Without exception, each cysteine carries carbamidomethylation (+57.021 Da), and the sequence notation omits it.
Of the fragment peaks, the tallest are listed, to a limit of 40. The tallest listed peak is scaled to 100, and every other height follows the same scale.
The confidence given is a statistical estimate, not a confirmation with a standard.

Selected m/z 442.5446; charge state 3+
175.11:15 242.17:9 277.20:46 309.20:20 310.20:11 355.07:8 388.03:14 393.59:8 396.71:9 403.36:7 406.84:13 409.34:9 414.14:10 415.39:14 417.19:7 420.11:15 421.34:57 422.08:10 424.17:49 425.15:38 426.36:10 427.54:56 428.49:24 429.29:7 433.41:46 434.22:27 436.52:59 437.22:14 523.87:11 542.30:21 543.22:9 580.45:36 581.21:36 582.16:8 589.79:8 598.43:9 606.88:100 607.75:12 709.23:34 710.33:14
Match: LKEVM[Oxidation]EYHNF (confidence 99%)
Modified residues: oxidation on M5 | Error: -0.2 ppm | Share of listed intensity explained: 37% | Residues whose order the peaks leave open: E3-M5
Peak assignments:
- b2, 242.17
- b5(2+), 309.20
- y5(2+), 355.07
- y3, 417.19
- parent-H2O(3+), 436.52
- b8(2+), 523.87
- y4, 580.45
- b9(2+), 581.21
- y9(2+), 606.88
- y5, 709.23
- y5 13C, 710.33

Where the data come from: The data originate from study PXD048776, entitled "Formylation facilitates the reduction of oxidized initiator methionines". Species of origin: Escherichia coli. The sample: method: C18 nanoLC, Orbitrap Fusion Lumos, positive mode, DDA CID. Peptides were generated by digestion with trypsin. Fragmentation by CID. The fragment scans are low resolution (about ±0.5 m/z).